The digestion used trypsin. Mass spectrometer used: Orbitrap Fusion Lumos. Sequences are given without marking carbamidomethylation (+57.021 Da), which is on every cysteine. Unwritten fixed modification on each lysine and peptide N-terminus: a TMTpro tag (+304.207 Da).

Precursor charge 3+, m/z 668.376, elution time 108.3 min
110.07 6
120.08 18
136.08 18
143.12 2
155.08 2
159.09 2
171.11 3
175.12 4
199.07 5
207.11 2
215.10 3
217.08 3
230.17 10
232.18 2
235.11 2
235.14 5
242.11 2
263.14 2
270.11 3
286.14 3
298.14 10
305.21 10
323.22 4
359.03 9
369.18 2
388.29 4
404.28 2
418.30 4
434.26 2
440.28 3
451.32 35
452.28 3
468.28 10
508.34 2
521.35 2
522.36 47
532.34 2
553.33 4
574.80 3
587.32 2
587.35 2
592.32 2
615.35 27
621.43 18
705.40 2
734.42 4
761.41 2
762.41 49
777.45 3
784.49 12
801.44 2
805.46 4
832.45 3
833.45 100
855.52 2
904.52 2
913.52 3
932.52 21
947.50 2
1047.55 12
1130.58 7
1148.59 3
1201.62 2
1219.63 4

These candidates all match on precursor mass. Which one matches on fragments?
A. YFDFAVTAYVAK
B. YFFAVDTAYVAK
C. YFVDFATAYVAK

B, i.e. YFFAVDTAYVAK. How many b and y ions match? 10 for A, 13 for B and 10 for C.

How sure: 99%
Annotation:
- 120.08: imm F
- 136.08: imm Y
- 143.12: int AV-CO
- 171.11: int AV
- 199.07: int DT-H2O
- 207.11: int AY-CO
- 215.10: int VD
- 217.08: int DT
- 235.11: int AY
- 235.14: int YV-CO
- 263.14: int YV
- 286.14: int AVD
- 305.21: intact tag
- 440.28: a1
- 451.32: y1
- 468.28: b1
- 522.36: y2
- 587.35: a2
- 615.35: b2
- 621.43: y3
- 734.42: a3
- 762.41: b3
- 784.49: y4
- 805.46: a4
- 833.45: b4
- 855.52: y5
- 904.52: a5
- 932.52: b5
- 1047.55: b6
- 1130.58: b7-H2O
- 1148.59: b7
- 1201.62: b8-H2O
- 1219.63: b8